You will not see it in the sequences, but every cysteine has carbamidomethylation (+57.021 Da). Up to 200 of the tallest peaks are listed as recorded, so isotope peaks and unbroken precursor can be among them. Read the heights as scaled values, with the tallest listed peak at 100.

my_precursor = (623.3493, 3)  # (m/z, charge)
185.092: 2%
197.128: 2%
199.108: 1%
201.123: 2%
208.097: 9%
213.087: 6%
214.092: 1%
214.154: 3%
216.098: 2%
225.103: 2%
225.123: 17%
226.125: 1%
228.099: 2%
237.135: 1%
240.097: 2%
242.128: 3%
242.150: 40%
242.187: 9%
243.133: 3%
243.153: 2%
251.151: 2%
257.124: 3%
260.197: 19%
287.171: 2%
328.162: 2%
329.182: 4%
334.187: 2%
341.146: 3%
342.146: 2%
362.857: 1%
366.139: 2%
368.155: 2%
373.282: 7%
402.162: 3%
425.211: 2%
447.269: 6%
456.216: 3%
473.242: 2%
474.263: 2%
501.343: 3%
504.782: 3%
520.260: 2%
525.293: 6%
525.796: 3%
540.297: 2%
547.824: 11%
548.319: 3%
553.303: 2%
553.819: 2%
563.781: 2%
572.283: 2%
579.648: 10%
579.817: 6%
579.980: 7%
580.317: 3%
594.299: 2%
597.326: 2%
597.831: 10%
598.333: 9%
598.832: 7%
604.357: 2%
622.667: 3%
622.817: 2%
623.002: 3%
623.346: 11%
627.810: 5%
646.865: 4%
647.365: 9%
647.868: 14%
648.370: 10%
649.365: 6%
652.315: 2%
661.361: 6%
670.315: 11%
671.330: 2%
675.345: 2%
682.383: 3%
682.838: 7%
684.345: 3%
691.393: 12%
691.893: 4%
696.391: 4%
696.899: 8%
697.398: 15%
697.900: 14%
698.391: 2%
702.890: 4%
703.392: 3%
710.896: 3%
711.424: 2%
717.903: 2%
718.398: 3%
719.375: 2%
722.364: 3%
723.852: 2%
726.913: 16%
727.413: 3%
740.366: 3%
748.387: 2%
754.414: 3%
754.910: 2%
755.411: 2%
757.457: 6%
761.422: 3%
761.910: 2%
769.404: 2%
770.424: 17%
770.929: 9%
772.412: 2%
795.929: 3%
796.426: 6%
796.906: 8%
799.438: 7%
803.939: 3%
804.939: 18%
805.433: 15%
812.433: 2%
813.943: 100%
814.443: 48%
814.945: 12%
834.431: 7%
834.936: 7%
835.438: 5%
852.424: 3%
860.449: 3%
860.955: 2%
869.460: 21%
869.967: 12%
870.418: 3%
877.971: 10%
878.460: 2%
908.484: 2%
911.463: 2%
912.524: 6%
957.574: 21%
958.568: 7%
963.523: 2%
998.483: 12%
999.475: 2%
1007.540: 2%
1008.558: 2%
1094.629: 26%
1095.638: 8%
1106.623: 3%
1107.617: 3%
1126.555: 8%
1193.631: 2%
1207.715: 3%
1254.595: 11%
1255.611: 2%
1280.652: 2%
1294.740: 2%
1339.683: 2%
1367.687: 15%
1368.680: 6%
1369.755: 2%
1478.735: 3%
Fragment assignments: 201.123 internal SI, 214.154 a2, 216.098 internal QS, 225.123 b2-NH3, 226.125 b2-NH3 isotope, 242.150 b2, 242.187 y2-H2O, 243.153 b2 isotope, 251.151 internal IH, 257.124 internal QQ, 260.197 y2, 329.182 b3, 373.282 y3, 425.211 internal SSIH, 501.343 y4, 547.824 y9++, 604.357 y10++, 623.346 parent+++, 647.868 y11++, 648.370 y11++ isotope, 675.345 b13-H2O++, 682.383 y12-H2O++, 684.345 b13++, 691.393 y12++, 691.893 y12++ isotope, 717.903 y13-H2O++, 718.398 y13-NH3++, 726.913 y13++, 727.413 y13++ isotope, 748.387 b14++, 757.457 y6, 761.422 y14-H2O++, 761.910 y14-NH3++, 770.424 y14++, 770.929 y14++ isotope, 795.929 b15-H2O++, 804.939 y15-H2O++, 805.433 y15-H2O++ isotope, 813.943 y15++, 814.443 y15++ isotope, 814.945 y15++ 2nd isotope, 860.449 b16-NH3++, 860.955 b16-NH3++ isotope, 869.460 y16-NH3++, 869.967 y16-NH3++ isotope, 877.971 y16++, 911.463 b9, 957.574 y8, 998.483 b10, 1094.629 y9, 1095.638 y9 isotope, 1207.715 y10, 1294.740 y11, 1367.687 b13, 1368.680 b13 isotope, 1478.735 b14-NH3
Putative peptide: LQSSASSIHSLQQQLKL
Probability correct: 0.99
Modified residues: none
Molecular formula: C80H138N24O27
Precursor mass error: +5.2 ppm
Matched intensity: 60%
Cleavages seen: 14 of 16
Protein: Ubiquitin-conjugating enzyme E2 variant 3 (UEVLD, Q8IX04)
Location: 455-471
Precursor neutral mass: 1867.026 Da
Residues the ladder does not order: K16-L17

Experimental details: The sample derives from Homo sapiens. Sample details: run type: fraction series; material: cell lysate tryptic digest; method: 2D SCX-RP UHPLC-MS/MS, long gradients; fraction: SCX 100 mM salt step. The technique used to fragment the peptides was HCD.